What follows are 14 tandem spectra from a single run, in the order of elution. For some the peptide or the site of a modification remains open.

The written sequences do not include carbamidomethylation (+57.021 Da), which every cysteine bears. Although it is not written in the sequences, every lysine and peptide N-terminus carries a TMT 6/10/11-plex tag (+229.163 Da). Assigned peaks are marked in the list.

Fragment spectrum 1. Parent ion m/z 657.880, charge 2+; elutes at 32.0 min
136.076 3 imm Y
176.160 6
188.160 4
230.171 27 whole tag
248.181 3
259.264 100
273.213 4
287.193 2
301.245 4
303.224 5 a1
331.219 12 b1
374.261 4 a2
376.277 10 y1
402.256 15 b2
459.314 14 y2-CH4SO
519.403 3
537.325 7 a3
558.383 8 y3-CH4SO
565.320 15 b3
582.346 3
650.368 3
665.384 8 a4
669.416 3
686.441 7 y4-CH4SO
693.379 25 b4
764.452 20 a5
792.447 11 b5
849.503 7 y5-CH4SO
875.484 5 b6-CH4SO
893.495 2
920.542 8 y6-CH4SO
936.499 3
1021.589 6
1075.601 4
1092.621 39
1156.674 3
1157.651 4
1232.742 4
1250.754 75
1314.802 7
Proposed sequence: TAYQVM[Oxidation]K (near certain, 99%)
Modifications: oxidation on M6; Taxon: Bacillus subtilis

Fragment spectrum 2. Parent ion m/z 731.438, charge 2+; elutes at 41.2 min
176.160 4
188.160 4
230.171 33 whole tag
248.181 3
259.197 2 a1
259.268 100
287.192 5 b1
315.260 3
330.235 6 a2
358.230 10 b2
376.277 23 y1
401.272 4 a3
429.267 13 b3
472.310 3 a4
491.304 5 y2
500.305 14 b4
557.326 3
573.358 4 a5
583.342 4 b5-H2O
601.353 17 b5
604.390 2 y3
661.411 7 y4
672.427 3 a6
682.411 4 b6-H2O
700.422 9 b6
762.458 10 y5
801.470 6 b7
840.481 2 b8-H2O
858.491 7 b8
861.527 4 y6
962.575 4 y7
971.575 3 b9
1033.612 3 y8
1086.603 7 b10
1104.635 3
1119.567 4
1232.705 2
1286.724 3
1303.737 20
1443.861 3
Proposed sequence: GAAATVTGIDK (near certain, 99%)
Modifications: only the fixed ones; Taxon: Bacillus subtilis

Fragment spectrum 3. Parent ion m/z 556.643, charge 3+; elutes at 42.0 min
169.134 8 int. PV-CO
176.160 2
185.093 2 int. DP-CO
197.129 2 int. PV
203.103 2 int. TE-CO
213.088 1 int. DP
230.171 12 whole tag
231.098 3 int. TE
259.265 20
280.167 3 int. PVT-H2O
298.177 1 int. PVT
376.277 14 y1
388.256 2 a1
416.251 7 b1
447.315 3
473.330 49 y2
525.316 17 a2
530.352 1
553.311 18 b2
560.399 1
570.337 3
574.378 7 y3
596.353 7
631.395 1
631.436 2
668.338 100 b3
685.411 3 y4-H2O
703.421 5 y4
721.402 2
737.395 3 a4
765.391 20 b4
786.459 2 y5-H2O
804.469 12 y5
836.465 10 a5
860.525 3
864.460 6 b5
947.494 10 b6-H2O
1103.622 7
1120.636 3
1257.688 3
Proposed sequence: WHDPVTETPK (near certain, 99%)
Modifications: only the fixed ones; Taxon: Bacillus subtilis

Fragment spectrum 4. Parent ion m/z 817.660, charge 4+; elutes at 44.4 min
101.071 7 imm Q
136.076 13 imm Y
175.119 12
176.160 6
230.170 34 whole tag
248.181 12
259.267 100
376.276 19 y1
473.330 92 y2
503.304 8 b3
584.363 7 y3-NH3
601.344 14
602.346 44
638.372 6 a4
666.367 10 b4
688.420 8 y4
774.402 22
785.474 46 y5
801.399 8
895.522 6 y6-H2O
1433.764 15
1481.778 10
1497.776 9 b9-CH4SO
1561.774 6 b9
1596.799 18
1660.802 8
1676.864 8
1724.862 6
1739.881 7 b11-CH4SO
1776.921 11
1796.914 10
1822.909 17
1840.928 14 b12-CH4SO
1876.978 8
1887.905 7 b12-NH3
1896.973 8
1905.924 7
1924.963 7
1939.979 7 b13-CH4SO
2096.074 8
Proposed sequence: TATYM[Oxidation]M[Oxidation]KEDNQTVYGMQPSQPK (likely, 75%); else TATYM[Oxidation]MKEDNQTVYGM[Oxidation]QPSQPK (long shot, 10%); else TATYMM[Oxidation]KEDNQTVYGM[Oxidation]QPSQPK (long shot, 5%)
Same sequence; the site is what is uncertain.
Taxon: Bacillus subtilis

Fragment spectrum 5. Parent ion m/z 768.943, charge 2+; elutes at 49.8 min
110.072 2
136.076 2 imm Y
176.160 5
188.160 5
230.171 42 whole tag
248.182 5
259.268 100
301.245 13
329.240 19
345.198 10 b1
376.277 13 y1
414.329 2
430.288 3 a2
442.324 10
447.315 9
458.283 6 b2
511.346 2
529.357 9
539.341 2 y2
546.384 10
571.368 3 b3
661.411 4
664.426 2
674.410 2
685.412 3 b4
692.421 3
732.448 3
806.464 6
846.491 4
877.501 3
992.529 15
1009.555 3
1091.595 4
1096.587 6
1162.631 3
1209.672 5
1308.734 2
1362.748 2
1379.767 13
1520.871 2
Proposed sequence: DLINAGANYK (very likely, 90%)
Modifications: only the fixed ones; Taxon: Bacillus subtilis

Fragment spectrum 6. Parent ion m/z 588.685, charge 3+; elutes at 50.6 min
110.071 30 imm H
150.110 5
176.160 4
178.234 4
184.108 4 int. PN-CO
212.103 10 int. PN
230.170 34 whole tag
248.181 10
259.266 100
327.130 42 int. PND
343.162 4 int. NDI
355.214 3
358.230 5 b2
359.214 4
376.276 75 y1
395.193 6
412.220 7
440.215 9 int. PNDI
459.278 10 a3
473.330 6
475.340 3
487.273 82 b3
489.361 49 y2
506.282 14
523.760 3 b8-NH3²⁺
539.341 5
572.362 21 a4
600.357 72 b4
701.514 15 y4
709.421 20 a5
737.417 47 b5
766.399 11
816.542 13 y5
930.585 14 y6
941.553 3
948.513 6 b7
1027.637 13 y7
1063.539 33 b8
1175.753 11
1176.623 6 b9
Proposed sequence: GAEIHPNDIVIK (near certain, 99%)
Modifications: only the fixed ones; Taxon: Bacillus subtilis

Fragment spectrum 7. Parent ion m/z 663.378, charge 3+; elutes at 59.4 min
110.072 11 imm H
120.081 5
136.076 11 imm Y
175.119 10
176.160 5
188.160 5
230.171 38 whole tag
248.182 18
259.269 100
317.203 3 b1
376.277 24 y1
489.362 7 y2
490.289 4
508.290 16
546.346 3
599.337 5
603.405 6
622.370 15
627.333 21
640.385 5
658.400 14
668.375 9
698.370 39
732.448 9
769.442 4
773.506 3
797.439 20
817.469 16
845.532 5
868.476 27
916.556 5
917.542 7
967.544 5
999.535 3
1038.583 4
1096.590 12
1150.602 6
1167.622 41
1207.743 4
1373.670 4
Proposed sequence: SHYLVNADELQIK (very likely, 90%)
Modifications: only the fixed ones; Taxon: Bacillus subtilis

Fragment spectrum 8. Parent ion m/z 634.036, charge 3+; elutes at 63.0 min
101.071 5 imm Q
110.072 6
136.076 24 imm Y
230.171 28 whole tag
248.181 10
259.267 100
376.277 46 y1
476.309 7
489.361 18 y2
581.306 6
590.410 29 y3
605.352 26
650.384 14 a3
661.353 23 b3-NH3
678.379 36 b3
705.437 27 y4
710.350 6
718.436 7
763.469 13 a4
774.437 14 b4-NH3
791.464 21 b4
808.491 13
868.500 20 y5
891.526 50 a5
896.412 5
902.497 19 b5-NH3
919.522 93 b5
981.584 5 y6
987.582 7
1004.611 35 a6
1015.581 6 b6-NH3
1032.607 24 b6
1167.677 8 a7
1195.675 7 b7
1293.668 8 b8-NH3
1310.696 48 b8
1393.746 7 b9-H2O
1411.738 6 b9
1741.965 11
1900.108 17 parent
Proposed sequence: RYELQLYDTIK (near certain, 99%)
Modifications: only the fixed ones; Taxon: Bacillus subtilis

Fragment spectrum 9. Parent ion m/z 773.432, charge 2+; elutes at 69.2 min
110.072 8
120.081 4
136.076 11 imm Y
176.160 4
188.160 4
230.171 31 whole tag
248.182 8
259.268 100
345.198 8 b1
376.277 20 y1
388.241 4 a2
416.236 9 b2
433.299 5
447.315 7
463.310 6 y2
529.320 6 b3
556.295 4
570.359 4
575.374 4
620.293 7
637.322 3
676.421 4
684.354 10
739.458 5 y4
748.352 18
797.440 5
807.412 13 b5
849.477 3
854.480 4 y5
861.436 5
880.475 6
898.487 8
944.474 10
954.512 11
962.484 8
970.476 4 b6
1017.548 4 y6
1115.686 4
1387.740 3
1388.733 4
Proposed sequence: DAIYDYLSK (near certain, 99%)
Modifications: only the fixed ones; Taxon: Bacillus subtilis

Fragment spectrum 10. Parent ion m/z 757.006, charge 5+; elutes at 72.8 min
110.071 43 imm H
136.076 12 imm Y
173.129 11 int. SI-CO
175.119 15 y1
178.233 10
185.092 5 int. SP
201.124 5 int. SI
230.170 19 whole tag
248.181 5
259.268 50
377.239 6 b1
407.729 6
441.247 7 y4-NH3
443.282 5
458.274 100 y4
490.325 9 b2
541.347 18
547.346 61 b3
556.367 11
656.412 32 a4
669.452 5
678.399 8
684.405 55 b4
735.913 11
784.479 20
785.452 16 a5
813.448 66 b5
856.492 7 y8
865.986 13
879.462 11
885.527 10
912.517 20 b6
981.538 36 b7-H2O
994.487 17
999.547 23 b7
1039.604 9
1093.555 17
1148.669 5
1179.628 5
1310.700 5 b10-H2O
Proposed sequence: FLGHEVSIESPSAYEEQLKGQHVIADPSVR (very likely, 90%)
Modifications: only the fixed ones; Taxon: Bacillus subtilis

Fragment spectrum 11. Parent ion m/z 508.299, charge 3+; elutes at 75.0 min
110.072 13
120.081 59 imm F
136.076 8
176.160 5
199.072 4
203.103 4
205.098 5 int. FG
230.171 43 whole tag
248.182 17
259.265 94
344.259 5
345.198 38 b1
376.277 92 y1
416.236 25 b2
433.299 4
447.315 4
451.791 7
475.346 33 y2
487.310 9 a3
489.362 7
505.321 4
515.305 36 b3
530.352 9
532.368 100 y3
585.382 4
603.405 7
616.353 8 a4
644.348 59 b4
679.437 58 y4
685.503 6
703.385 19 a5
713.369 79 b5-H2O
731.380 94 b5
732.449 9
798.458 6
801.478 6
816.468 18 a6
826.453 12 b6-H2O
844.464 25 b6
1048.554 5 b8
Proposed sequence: DAVESIFGVK (near certain, 99%)
Modifications: only the fixed ones; Taxon: Bacillus subtilis

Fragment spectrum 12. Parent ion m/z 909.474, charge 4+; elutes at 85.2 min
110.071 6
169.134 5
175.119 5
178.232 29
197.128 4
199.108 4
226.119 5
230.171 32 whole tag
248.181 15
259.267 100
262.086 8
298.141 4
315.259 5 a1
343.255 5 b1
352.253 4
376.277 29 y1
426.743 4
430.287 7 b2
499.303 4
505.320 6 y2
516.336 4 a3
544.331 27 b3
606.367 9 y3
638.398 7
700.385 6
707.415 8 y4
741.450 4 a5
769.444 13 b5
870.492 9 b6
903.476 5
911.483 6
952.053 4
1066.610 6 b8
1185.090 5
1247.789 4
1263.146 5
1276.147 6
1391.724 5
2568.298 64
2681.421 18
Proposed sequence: ISNPQTPVPTTSEMNDRDFVNELLTTEK (very likely, 90%)
Modifications: only the fixed ones; Taxon: Bacillus subtilis

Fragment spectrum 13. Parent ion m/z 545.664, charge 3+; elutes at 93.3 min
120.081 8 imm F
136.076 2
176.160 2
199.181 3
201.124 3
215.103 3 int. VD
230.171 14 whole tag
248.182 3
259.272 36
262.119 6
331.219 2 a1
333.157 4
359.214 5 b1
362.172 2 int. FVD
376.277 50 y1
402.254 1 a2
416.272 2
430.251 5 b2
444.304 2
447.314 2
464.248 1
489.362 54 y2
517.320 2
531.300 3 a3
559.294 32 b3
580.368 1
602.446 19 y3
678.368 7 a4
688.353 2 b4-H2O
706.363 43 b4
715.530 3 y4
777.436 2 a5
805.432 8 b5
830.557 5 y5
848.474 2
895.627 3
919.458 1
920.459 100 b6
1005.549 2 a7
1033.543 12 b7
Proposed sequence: EAEFVDLLIK (near certain, 99%)
Modifications: only the fixed ones; Taxon: Bacillus subtilis

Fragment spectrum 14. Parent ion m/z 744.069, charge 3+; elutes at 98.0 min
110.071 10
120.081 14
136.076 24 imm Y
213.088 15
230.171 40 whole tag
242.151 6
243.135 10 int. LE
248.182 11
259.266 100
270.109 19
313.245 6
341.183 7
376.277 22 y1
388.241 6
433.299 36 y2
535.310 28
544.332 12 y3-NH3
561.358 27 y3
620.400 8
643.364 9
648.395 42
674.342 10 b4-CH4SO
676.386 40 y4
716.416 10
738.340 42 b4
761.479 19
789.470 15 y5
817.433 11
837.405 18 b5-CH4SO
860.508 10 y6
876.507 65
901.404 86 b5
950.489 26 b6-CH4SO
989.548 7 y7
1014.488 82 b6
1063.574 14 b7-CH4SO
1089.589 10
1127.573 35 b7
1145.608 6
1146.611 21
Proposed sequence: M[Oxidation]MTEYLLLEAIDQGK with an M+1 precursor (very likely, 90%)
Modifications: oxidation on M1

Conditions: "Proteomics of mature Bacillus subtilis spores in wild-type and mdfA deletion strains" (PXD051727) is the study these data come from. Organism of origin: Bacillus subtilis PY79. The protease here was trypsin. For these measurements the instrument was Orbitrap Fusion.